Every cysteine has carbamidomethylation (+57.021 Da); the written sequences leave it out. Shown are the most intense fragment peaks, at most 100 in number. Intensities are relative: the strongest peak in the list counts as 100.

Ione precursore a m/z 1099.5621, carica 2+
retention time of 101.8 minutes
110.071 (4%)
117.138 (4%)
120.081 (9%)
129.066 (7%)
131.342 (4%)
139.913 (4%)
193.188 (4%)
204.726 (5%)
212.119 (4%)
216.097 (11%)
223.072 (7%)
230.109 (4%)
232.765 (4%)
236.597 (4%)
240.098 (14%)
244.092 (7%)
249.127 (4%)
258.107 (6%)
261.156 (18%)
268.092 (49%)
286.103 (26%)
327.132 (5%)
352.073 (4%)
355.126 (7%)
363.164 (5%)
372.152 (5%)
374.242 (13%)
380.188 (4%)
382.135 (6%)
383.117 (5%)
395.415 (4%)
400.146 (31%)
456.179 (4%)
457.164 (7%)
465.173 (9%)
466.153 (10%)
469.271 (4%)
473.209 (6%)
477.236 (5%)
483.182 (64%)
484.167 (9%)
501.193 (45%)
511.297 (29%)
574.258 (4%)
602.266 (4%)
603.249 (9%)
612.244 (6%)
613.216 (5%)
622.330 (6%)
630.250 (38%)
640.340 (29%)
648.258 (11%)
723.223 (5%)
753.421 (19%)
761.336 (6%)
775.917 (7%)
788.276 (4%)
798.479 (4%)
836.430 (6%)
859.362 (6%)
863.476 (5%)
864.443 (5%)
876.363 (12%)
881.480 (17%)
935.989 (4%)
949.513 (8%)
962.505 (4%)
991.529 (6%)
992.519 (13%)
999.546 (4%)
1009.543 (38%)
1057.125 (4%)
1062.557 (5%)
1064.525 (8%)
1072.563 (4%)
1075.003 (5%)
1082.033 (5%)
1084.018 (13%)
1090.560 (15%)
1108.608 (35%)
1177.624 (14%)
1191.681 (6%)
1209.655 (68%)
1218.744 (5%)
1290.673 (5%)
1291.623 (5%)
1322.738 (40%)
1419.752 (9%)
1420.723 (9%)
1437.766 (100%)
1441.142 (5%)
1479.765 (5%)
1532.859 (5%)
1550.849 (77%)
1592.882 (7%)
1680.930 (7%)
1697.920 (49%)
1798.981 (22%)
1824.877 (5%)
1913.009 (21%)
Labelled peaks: 261.16 y2+ | 374.24 y3+ | 511.30 y4+ | 640.34 y5+ | 753.42 y6+ | 881.48 y7+ | 1009.54 y8+ | 1108.61 y9+ | 1209.66 y10+ | 1322.74 y11+ | 1437.77 y12+ | 1550.85 y13+ | 1697.92 y14+ | 1798.98 y15+ | 1913.01 y16+ | 286.10 b2+ | 400.15 b3+ | 501.19 b4+ | 648.26 b5+ | 761.34 b6+ | 876.36 b7+ | 1824.88 b15+ | 622.33 y5-H2O+ | 863.48 y7-H2O+ | 991.53 y8-H2O+ | 992.52 y8-NH3+ | 1419.75 y12-H2O+ | 1420.72 y12-NH3+ | 268.09 b2-H2O+ | 382.14 b3-H2O+ | 383.12 b3-NH3+ | 483.18 b4-H2O+ | 484.17 b4-NH3+ | 630.25 b5-H2O+ | 129.07 a1+ | 258.11 a2+ | 372.15 a3+ | 1090.56 precursor-H2O++ | 216.10 NT internal | 244.09 EN internal | 363.16 NTF internal | 477.24 TFLD internal | 110.07 imm. H | 120.08 imm. F
Peptide: [Acetyl]-NENTFLDLTVQQIEHLNK
P(correct): 99%
Alternative assignments: nothing close
Chemical formula: C96H152N26O33; Monoisotopic mass: 2197.1015 Da; Intensity explained: 76%; Bond coverage: 15 of 17; Protein match: UTP--glucose-1-phosphate uridylyltransferase (UGP2, Q16851); Location: 134-151; Measured neutral mass: 2197.110 Da; Residues whose order the peaks leave open: N1-E2, N17-K18

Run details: Derived from Homo sapiens. Digested with trypsin. Ion dissociation was performed by HCD.